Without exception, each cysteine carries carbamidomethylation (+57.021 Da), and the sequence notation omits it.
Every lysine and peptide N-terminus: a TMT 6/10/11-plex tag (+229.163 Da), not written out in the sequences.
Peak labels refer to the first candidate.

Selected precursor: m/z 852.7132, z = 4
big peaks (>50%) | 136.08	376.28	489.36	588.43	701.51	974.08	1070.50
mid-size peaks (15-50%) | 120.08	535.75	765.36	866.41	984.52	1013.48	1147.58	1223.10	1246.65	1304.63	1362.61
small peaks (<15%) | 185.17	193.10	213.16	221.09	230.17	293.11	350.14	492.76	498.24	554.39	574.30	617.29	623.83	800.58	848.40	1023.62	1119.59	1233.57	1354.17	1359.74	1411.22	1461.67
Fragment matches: 376.28 [y1]; 489.36 [y2]; 588.43 [y3]; 701.51 [y4]; 800.58 [y5]; 974.08 [y13^2+]; 1023.62 [y14^2+]; 765.36 [b4]; 866.41 [b5]; 1013.48 [b6]; 1070.50 [b7]; 1233.57 [b8]; 1362.61 [b9]; 1461.67 [b10]; 1223.10 [b17^2+]; 1304.63 [b18^2+]; 1354.17 [b19^2+]; 848.40 [b5-H2O]; 185.17 [internal VL-CO]; 193.10 [internal GY-CO]; 213.16 [internal VL]; 221.09 [internal GY]; 293.11 [internal YE]; 350.14 [internal GYE]; 554.39 [internal PVK]; 120.08 [imm(F)]; 136.08 [imm(Y)]; 230.17 [cleaved tag]
What it could be:
- YNEETFGYEVPVKEEGDYVLVLK (confidence 0.99)
PTMs: only the fixed ones; Elemental formula: C150[13C]12H246N29[15N]3O47; Calculated mass: 3406.8157 Da; Precursor mass error: +2.4 ppm; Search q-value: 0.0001; Source protein: Malectin (Mlec, Q5FVQ4); Order not shown by the fragments: Y1-E4, P11-D17

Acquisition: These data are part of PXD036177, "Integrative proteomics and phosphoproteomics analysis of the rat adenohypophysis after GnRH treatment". The sample material stems from Rattus norvegicus. The sample: material: adenohypophysis; multiplexed conditions: negative control and GnRH (gonadorelin) treated. Cleavage enzyme: trypsin. Acquisition: HCD on Q Exactive HF.